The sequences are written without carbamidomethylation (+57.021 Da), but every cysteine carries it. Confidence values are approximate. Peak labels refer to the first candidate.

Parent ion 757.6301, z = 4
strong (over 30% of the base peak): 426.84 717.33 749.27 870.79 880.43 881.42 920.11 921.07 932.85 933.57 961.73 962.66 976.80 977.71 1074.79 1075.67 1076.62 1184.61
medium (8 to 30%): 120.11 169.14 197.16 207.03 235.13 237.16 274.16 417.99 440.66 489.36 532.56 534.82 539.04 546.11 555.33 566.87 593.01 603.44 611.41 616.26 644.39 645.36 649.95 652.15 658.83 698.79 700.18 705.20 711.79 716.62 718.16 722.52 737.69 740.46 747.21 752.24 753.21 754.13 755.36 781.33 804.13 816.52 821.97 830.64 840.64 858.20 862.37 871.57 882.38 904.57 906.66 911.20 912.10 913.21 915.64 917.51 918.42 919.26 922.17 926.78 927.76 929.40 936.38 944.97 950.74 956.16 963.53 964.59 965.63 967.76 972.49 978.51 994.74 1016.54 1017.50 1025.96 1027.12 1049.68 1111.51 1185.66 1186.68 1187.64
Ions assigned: 645.36 -> y5, 816.52 -> y7, 917.51 -> y8, 1016.54 -> y9, 1184.61 -> y11, 593.01 -> y11++, 920.11 -> y16++, 1025.96 -> y18++, 1074.79 -> y19++, 237.16 -> b2, 781.33 -> b7, 880.43 -> b8, 489.36 -> b9++, 539.04 -> b10++, 862.37 -> b8-H2O, 976.80 -> y17++ or y26+++, 881.42 -> b8 isotope, 918.42 -> y8 isotope, 1185.66 -> y11 isotope
Top hit: VHKEDDGVPVICQ[Deamidated]VEHPAVTGNLQTQR, likely

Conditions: The sample material stems from Homo sapiens. Conditions of this sample: material: cerebrospinal fluid. Protein cleavage by trypsin. Mass spectrometer Orbitrap Fusion Lumos, fragmentation HCD. Expect fragment mass errors of up to 0.5 m/z.